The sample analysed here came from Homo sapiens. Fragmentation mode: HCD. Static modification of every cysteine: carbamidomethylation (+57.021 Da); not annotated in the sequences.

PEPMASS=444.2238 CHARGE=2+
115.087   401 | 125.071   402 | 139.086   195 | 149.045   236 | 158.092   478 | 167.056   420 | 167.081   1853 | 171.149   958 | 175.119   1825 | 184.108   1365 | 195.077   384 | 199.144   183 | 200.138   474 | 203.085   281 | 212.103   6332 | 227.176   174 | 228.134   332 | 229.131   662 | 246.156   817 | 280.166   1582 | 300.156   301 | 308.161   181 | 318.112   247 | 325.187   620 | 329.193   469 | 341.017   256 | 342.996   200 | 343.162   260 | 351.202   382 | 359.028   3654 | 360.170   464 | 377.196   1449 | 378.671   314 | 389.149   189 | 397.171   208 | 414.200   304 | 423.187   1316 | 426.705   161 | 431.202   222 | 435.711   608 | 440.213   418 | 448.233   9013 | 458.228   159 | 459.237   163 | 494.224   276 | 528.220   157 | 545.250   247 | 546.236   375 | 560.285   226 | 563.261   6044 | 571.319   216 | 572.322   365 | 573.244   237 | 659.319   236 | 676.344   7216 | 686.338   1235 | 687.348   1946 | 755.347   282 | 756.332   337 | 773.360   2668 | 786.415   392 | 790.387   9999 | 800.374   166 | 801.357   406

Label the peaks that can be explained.
- y1-17, 158.092
- y1, 175.119
- a2, 184.108
- b2-17, 195.077
- internal NL-28, 200.138
- internal AM, 203.085
- b2, 212.103
- internal NL, 228.134
- y2-17, 229.131
- y2, 246.156
- internal LDA, 300.156
- b3-17, 308.161
- internal DAM, 318.112
- b3, 325.187
- internal NLD, 343.162
- y3-17, 360.170
- y3, 377.196
- internal DAMA, 389.149
- internal NLDA, 414.200
- b4-17, 423.187
- y4-17, 431.202
- precursor-17^2+, 435.711
- b4, 440.213
- y4, 448.233
- b5-17, 494.224
- y5-18, 545.250
- y5-17, 546.236
- y5, 563.261
- y6-17, 659.319
- y6, 676.344
- y7-17, 773.360
- y7, 790.387

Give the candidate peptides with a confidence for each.
PNLDAMAR, 99%

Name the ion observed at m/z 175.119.
The ion y1 gives the peak at m/z 175.119; it corresponds to the last residue (R), charge 1+.

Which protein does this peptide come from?
Ectonucleotide pyrophosphatase/phosphodiesterase family member 7 (ENPP7, Q6UWV6), residues 52 to 59.

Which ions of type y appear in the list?
y1, y2, y3, y4, y5, y6 and y7.